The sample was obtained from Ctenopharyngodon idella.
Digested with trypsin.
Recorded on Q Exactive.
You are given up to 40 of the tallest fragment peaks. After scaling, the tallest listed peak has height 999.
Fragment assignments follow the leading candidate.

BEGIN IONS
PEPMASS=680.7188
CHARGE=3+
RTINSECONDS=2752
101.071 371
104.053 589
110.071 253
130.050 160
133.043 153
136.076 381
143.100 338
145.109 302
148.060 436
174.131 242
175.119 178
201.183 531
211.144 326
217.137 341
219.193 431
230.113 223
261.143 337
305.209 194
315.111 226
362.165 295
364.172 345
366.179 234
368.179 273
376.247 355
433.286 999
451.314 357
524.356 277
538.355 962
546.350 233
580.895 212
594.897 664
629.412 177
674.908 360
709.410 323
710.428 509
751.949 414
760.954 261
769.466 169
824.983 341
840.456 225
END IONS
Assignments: 148.060 = y1, 261.143 = y2, 376.247 = b1, 433.286 = b3++, 538.355 = b5++, 594.897 = b6++, 674.908 = b7++, 710.428 = b8++, 760.954 = b9++, 824.983 = b10++, 130.050 = y1-H2O, 751.949 = b9-H2O++, 211.144 = int. PI, 230.113 = int. TQ, 101.071 = imm. Q, 104.053 = imm. M, 133.043 = imm. C(cam), 305.209 = whole tag
Possible identities:
#1 [iTRAQ8plex]-AGK[iTRAQ8plex]PIIC[Carbamidomethyl]ATQMLE (99%)
PTMs: an iTRAQ 8-plex tag on the N-terminus, an iTRAQ 8-plex tag on K3 and carbamidomethylation on C7
Molecular formula: C75[13C]14H154N22[15N]2O25S2
Calculated mass: 2039.1369 Da
Error: -1.1 ppm
Intensity explained: 55%
Bond coverage: 10 of 12
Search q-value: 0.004
Protein: Pyruvate kinase (PK-like, A0A126FC30)
Residues: 321-333
Neutral mass: 2039.135 Da
Peptide ends: one end was not made by the enzyme